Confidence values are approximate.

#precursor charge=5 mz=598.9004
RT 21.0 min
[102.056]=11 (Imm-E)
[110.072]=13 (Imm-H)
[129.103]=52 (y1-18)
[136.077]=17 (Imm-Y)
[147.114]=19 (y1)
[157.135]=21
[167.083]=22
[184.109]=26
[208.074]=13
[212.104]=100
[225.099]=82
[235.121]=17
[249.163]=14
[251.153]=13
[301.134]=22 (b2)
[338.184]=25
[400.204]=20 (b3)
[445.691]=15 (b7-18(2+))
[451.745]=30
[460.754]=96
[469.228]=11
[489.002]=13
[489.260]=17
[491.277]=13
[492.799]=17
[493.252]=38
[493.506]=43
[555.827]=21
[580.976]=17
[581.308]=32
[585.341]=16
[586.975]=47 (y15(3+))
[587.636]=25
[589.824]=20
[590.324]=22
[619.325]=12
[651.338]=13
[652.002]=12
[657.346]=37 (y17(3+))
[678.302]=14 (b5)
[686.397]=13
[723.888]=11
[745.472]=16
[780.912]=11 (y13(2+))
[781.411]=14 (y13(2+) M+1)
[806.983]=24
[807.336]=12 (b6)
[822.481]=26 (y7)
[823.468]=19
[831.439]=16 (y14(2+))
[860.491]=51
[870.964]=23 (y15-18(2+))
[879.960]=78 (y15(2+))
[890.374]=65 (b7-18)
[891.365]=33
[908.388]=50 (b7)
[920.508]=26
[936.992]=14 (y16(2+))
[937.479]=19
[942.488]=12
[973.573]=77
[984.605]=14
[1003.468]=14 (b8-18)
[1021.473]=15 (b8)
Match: YHVYDETIPNPTDENVH(ox)KGVEVYKK
Conf.: 35%

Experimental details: Experimental condition: material: cells; genotype: wild type; treatment: electron donor: methanol; dose: 20 mM; medium: sulfate basal medium with cobalt and vitamin B12; time: mid-exponential phase. Proteins were cut into peptides with trypsin. MS/MS on Orbitrap Exploris 480, fragmentation by HCD.